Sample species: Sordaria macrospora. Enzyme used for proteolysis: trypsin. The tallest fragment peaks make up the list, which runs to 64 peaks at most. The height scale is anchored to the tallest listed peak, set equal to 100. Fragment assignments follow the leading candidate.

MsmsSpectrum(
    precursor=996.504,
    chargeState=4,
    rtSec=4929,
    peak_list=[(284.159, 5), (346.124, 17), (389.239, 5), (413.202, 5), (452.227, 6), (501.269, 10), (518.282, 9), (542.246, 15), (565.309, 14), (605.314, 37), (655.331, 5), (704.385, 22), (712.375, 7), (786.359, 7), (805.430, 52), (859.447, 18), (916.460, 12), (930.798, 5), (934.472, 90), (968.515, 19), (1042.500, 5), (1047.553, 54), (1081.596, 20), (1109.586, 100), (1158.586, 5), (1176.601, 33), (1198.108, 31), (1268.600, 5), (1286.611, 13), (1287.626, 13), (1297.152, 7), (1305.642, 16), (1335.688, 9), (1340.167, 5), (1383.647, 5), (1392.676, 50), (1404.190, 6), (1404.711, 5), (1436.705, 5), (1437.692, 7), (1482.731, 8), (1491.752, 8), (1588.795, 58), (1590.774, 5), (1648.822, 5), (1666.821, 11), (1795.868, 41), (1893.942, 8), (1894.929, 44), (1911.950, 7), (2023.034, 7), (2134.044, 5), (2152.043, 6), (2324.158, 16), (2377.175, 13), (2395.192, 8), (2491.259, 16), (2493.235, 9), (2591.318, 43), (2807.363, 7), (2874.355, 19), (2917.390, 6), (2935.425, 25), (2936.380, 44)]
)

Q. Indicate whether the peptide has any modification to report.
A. None.

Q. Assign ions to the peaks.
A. 389.239 = y3 +EIK, 518.282 = y4 +E, 605.314 = y5 +S, 704.385 = y6 +V, 805.430 = y7 +T, 934.472 = y8 +E, 1047.553 = y9 +I, 1176.601 = y10 +E, 1305.642 = y11 +E, 1392.676 = y12 +S, 1491.752 = y13 +V, 1588.795 = y14 +P, 916.460 = y17^2+ +TAA, 1437.692 = y26^2+, 452.227 = b5, 565.309 = b6 +I, 712.375 = b7 +F, 859.447 = b8 +F, 1109.586 = b10 +HL, 1335.688 = b12 +PE, 1666.821 = b15 +TTE, 1795.868 = b16 +E, 1894.929 = b17 +V, 2023.034 = b18 +K, 2152.043 = b19 +E, 2324.158 = b21 +TA, 2395.192 = b22 +A, 1198.108 = b22^2+, 2591.318 = b24 +PV, 2807.363 = b26 +SE, 1404.190 = b26^2+, 1158.586 = y10-H2O, 1287.626 = y11-H2O, 1648.822 = b15-H2O, 2134.044 = b19-H2O, 2377.175 = b22-H2O, 1081.596 = a10, 284.159 = internal PVS, 346.124 = internal SEE, 413.202 = internal PVSE, 542.246 = internal PVSEE, 655.331 = internal PVSEEI

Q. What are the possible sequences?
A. GGLSHIFFHLPETTEEVKETAAPVSEEIETVSEEIK (0.99)

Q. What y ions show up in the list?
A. y3, y4, y5, y6, y7, y8, y9, y10, y11, y12, y13, y14, y17 and y26.